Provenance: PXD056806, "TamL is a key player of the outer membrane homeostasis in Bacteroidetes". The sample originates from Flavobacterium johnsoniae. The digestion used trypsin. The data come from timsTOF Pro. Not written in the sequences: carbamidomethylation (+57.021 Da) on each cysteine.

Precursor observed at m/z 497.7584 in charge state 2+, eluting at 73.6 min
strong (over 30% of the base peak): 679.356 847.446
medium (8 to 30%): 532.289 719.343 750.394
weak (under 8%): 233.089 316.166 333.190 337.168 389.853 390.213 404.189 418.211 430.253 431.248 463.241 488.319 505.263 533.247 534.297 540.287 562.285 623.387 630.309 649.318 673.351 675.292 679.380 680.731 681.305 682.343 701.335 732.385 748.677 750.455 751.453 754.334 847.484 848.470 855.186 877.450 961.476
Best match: FPAFAAGWK, probability 99%
Precursor mass error: -5.0 ppm
Matched intensity: 62%
Bond coverage: 6 of 8
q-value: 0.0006
Protein match: TonB-linked outer membrane protein, SusC/RagA family (SAMN05444388_103166, A0A1M5KPX7)
Location: 629-637
Order taken from the database: W8-K9
Peak identities: {"316.166": "b3", "333.190": "y2", "390.213": "y3", "532.289": "y5", "679.356": "y6", "750.394": "y7", "847.446": "y8"}